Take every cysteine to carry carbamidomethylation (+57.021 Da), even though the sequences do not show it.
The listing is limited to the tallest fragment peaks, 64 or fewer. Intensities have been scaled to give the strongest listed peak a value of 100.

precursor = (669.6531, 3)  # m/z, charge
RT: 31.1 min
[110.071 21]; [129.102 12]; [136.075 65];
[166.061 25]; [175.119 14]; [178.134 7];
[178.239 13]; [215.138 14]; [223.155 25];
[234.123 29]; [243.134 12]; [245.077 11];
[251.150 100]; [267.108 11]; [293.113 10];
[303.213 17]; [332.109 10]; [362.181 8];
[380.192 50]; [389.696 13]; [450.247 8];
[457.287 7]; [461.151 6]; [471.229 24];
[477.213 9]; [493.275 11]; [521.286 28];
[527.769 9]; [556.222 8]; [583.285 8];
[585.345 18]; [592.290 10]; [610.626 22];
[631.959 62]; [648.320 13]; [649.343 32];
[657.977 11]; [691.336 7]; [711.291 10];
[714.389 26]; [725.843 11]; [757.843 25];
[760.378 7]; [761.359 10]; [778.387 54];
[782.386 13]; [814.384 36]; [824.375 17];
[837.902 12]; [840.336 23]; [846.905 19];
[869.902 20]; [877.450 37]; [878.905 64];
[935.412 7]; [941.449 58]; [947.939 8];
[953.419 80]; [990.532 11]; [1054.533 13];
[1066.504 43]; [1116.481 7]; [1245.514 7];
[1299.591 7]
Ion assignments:
175.119	y1 +R
303.213	y2 +K
450.247	y3 +M(ox)
521.286	y4 +A
649.343	y5 +Q
778.387	y6 +E
389.696	y6^2+
941.449	y7 +Y
471.229	y7^2+
1054.533	y8 +L
527.769	y8^2+
592.290	y9^2+ +E
757.843	y12^2+ +SED
814.384	y13^2+ +L
878.905	y14^2+ +E
631.959	y15^3+ +H
251.150	b2 +LH
380.192	b3 +E
493.275	b4 +L
824.375	b7 +SED
953.419	b8 +E
477.213	b8^2+
1066.504	b9 +L
457.287	y4-CH4SO
585.345	y5-CH4SO
714.389	y6-CH4SO
760.378	y6-H2O
761.359	y6-NH3
877.450	y7-CH4SO
990.532	y8-CH4SO
583.285	y9-H2O^2+
725.843	y12-CH4SO^2+
782.386	y13-CH4SO^2+
846.905	y14-CH4SO^2+
869.902	y14-H2O^2+
362.181	b3-H2O
691.336	b6-H2O
935.412	b8-H2O
223.155	a2
648.320	precursor-CH4SO^3+
215.138	internal EL-CO
243.134	internal EL
245.077	internal ED
267.108	internal HE
293.113	internal YE
332.109	internal SED
461.151	internal SEDE
110.071	imm. H
136.075	imm. Y
Best candidate: LHELSEDELYEQAM(ox)KR
Reliability: very high, 99%
Modifications: oxidation on M14; Precursor mass error: -2.0 ppm; Intensity explained: 86%; Protein match: Imidazolonepropionase (hutI, A0A2D3L8A2); Residues: 118-133; Taxon: Prevotella intermedia; Precursor neutral mass: 2005.937 Da; Order not fixed by the main ion series: S5-D7

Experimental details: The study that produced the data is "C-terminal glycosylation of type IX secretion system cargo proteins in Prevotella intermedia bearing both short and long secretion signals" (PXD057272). Species sampled: Prevotella intermedia ATCC 25611 = DSM 20706. Sample details: strain: ATCC 25611; medium: brain-heart infusion and tryptic soy broth with hemin, vitamin K and cysteine; time: 24 h growth. The digestion used trypsin. Fragment spectra were generated by HCD and measured on Orbitrap Fusion Lumos.